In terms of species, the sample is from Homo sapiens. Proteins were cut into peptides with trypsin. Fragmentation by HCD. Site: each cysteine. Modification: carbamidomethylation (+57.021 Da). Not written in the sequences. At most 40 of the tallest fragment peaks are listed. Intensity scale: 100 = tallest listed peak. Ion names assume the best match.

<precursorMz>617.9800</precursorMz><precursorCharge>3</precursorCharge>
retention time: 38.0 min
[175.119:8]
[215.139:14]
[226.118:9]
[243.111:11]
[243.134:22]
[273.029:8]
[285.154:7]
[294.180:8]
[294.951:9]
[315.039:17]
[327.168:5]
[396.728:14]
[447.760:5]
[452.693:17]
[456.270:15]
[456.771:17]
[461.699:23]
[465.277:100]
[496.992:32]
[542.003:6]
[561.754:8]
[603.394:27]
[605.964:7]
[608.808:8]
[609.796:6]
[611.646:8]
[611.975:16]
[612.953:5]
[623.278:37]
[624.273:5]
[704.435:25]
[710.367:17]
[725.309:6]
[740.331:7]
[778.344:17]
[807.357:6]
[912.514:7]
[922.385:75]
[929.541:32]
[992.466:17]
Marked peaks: {"a2": 215.139, "int. PQ": 226.118, "b2": 243.134, "y2": 294.180, "int. PQT": 327.168, "b8-H2O^2+": 452.693, "y8-H2O^2+": 456.270, "y8-NH3^2+": 456.771, "b8^2+": 461.699, "y8^2+": 465.277, "y5": 603.394, "prec-H2O^3+": 611.646, "prec-NH3^3+": 611.975, "b5": 623.278, "y6": 704.435, "b7": 807.357, "y8-NH3": 912.514, "b8": 922.385, "y8": 929.541}
Interpretation: LEHENPSDPQTPLVFK picked at isotope +1
How sure: high, 90%
Alternative assignments: none found
Formula: C83H127N21O27; Theoretical neutral mass: 1849.9210 Da; Matched intensity: 68%; Bonds covered: 7 of 15; Protein match: Presequence protease, mitochondrial (PITRM1, Q5JRX3); Organism: Homo sapiens; Neutral mass: 1850.918 Da (M+1 peak)